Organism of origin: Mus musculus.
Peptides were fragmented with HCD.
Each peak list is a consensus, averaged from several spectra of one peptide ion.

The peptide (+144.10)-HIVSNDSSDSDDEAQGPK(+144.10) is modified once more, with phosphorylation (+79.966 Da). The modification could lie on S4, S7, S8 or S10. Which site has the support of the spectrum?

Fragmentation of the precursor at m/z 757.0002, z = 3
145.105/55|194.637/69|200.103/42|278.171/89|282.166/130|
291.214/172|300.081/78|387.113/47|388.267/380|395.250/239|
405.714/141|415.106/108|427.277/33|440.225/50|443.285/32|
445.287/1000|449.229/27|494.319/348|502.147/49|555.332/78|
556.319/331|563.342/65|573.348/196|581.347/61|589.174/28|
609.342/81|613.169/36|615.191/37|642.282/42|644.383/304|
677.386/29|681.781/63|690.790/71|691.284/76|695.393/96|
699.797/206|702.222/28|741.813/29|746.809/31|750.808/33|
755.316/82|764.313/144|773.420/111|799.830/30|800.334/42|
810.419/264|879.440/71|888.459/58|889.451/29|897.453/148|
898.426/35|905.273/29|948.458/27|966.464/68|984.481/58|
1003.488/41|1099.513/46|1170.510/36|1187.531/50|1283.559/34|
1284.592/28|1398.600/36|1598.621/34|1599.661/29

ion(s): b8 at 984.481 and b9 at 1099.513 | fits: S10 | does not fit: S8. b7 at 897.453, b8 at 984.481 and b9 at 1099.513: consistent with S10, not with S7. There is a fit between b6^2 at 405.714, b6 at 810.419 and b7 at 897.453 and S10, and none between b6^2 at 405.714, b6 at 810.419 and b7 at 897.453 and S4. S10 is the site: (+144.10)-HIVSNDSSDS(+79.97)DDEAQGPK(+144.10).

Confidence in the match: 98%
Labelled peaks: 291.214 = y1; 388.267 = y2; 194.637 = y2^2; 445.287 = y3; 573.348 = y4; 644.383 = y5; 773.420 = y6; 888.459 = y7; 1003.488 = y8; 282.166 = b1; 395.250 = b2; 494.319 = b3; 581.347 = b4; 695.393 = b5; 810.419 = b6; 405.714 = b6^2; 897.453 = b7; 449.229 = b7^2; 984.481 = b8; 1099.513 = b9; 427.277 = y3-18; 555.332 = y4-18; 556.319 = y4-17; 1187.531 = y10-98; 563.342 = b4-18; 677.386 = b5-18; 879.440 = b7-18; 440.225 = b7-18^2; 966.464 = b8-18; 1283.559 = b11-98; 642.282 = b11-98^2; 1398.600 = b12-98; 699.797 = b12-98^2; 764.313 = b13-98^2; 799.830 = b14-98^2; 200.103 = int(AQ); 145.105 = whole tag; 800.334 = b14-98^2 iso1; 889.451 = y7 iso1